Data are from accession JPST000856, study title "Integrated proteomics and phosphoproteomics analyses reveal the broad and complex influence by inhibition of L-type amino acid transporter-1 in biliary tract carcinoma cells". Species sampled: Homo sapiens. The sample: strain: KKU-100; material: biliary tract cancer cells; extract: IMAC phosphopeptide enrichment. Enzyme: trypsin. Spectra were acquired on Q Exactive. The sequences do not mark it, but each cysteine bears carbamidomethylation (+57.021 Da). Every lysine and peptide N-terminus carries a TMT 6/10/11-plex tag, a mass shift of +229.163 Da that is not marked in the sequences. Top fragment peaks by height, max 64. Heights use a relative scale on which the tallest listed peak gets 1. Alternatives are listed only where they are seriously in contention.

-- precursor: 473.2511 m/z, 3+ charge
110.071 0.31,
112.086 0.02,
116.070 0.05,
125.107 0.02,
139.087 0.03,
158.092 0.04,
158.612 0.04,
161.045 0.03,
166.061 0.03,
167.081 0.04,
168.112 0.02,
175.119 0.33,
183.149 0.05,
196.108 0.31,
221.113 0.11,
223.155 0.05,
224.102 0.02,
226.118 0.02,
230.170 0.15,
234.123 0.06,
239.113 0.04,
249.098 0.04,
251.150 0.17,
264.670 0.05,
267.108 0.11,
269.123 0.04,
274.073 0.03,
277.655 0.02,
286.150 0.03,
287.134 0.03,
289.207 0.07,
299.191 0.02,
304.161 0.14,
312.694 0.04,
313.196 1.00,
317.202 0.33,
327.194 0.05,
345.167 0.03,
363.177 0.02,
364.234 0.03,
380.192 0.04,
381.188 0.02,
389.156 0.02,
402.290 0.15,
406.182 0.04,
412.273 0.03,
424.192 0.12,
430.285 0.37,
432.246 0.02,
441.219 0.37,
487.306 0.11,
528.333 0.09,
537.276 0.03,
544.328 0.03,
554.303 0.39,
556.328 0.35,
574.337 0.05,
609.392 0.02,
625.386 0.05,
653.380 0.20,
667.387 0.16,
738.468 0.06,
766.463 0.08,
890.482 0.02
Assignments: y1 +R at 175.119; y2 +E at 304.161; y3 +H at 441.219; y3++ at 221.113; y4 +L at 554.303; y4++ at 277.655; y5 +L at 667.387; b1 +S at 317.202; b2 +L at 430.285; b3 +G at 487.306; y1-NH3 at 158.092; y2-H2O at 286.150; y2-NH3 at 287.134; y3-NH3 at 424.192; y4-NH3 at 537.276; y8-H3PO4 at 890.482; b2-H2O at 412.273; b4-H3PO4 at 556.328; b5-H3PO4 at 653.380; b6-H3PO4 at 766.463; a1 at 289.207; a2 at 402.290; internal-LH-CO at 223.155; internal-HE-CO at 239.113; internal-HE-H2O at 249.098; internal-LH at 251.150; internal-HE at 267.108; internal-LLH at 364.234; internal-LHE at 380.192; imm H at 110.071; imm R-NH3 at 112.086; tag ion at 230.170
First choice: SLGS(+79.97)PLLHER
Estimated confidence: 99%
Mods: phosphorylation on S4
Formula: C56[13C]4H102N16[15N]O20P
Precursor mass error: -1.0 ppm
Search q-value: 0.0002